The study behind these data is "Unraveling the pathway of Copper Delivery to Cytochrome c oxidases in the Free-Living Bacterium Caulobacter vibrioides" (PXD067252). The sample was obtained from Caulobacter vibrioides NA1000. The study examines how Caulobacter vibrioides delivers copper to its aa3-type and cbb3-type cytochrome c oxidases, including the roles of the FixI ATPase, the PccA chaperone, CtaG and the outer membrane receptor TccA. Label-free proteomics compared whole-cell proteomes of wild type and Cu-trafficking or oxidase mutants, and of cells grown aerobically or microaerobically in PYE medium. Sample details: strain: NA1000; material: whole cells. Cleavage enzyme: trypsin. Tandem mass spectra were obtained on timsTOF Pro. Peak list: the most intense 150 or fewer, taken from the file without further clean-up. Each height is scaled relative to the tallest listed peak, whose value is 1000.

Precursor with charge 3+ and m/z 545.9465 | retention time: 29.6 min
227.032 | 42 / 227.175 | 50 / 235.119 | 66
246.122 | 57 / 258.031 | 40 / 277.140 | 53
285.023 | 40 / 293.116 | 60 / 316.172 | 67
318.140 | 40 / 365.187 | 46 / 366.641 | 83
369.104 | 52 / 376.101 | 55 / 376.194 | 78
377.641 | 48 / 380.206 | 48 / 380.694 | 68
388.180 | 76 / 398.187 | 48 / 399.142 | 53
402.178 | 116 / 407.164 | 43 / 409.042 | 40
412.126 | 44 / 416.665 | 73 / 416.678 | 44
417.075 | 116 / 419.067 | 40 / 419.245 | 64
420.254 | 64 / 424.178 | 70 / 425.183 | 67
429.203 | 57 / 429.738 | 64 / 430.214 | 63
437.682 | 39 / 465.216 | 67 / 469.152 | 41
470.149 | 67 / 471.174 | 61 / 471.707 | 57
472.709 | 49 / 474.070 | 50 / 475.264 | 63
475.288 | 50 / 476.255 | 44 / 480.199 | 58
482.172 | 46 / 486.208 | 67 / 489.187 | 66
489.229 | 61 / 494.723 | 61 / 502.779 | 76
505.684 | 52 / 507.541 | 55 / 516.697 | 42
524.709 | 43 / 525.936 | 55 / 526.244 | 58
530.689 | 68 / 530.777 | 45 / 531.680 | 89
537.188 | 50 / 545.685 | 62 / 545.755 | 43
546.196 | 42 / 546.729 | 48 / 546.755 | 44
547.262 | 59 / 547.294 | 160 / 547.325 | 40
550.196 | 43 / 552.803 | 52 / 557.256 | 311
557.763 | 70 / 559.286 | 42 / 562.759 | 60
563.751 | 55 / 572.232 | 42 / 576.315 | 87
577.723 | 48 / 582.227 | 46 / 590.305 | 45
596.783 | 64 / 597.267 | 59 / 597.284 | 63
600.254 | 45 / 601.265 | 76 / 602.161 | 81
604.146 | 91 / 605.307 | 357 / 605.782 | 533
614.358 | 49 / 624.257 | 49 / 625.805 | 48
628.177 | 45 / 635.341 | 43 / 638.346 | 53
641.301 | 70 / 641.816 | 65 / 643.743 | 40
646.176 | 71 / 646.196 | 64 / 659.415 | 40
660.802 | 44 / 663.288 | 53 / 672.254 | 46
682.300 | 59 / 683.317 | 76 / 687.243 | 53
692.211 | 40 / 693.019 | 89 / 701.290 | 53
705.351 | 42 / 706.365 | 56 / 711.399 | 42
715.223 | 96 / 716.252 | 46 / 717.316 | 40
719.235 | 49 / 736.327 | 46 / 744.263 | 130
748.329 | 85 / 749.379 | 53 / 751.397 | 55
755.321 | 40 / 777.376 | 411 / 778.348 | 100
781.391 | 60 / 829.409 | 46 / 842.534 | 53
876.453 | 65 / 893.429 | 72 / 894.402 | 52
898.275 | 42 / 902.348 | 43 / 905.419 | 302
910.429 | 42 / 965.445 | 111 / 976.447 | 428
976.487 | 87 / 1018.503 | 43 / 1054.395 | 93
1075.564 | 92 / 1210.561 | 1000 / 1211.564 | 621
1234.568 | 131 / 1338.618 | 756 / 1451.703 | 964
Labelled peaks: 419.245 is y3, 605.307 is y5, 905.419 is y8, 976.447 is y9, 557.256 is y10²⁺, 1210.561 is y11, 605.782 is y11²⁺, 641.301 is y12²⁺, 1338.618 is y13, 1451.703 is y14, 596.783 is y11-H2O²⁺, 597.267 is y11-NH3²⁺, 660.802 is y13-H2O²⁺, 227.175 is int(LI), 235.119 is int(PH), 557.763 is y10²⁺ iso1, 597.284 is y11-H2O²⁺ iso1, 1211.564 is y11 iso1
Suggested sequence: ALIGAPHAQGDGEMLR
How sure: secure, 99%
PTMs: none
Monoisotopic mass: 1634.8199 Da
Precursor mass error: -1.3 ppm
Backbone bonds with an ion: 9 of 15
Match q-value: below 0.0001
Source protein: histidine kinase (CCNA_01352, A0A0H3C728)
Protein positions: 72-87